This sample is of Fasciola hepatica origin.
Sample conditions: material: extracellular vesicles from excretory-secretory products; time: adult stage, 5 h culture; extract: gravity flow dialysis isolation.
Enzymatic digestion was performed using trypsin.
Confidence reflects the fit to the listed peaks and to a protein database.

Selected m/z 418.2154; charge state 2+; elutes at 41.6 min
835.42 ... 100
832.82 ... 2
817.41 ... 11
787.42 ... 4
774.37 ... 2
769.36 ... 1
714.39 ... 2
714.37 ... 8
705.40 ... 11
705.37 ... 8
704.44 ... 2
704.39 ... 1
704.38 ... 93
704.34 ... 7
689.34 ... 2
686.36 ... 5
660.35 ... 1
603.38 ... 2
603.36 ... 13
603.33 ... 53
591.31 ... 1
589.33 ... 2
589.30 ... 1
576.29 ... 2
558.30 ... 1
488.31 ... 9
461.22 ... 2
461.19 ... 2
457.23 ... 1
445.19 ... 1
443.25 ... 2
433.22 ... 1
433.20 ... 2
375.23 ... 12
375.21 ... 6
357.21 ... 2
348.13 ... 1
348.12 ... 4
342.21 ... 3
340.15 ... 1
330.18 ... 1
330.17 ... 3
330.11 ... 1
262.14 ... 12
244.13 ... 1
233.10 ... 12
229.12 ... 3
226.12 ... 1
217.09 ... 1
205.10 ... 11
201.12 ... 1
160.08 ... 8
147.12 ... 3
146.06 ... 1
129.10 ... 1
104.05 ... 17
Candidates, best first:
#1 MTDIIDK, probability 0.99
Modifications: none | Formula: C35H62N8O13S | Calculated monoisotopic mass: 834.4157 Da | Error: +0.6 ppm | Matched intensity: 74% | Bonds covered: 5 of 6 | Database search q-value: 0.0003 | Organism: Fasciola hepatica | Precursor neutral mass: 834.416 Da | Residues the ladder does not order: D6-K7
Peak annotations:
| m/z | ion |
|---|---|
| 262.14 | y2 +DK |
| 375.23 | y3 +I |
| 488.31 | y4 +I |
| 603.33 | y5 +D |
| 704.38 | y6 +T |
| 233.10 | b2 +MT |
| 348.12 | b3 +D |
| 129.10 | y1-H2O |
| 244.13 | y2-H2O |
| 357.21 | y3-H2O |
| 686.36 | y6-H2O |
| 330.11 | b3-H2O |
| 205.10 | a2 |
| 835.42 | p |
| 201.12 | internal DI-CO |
| 229.12 | internal DI |
| 443.25 | internal TDII |
| 457.23 | internal DIID |
| 104.05 | immonium M |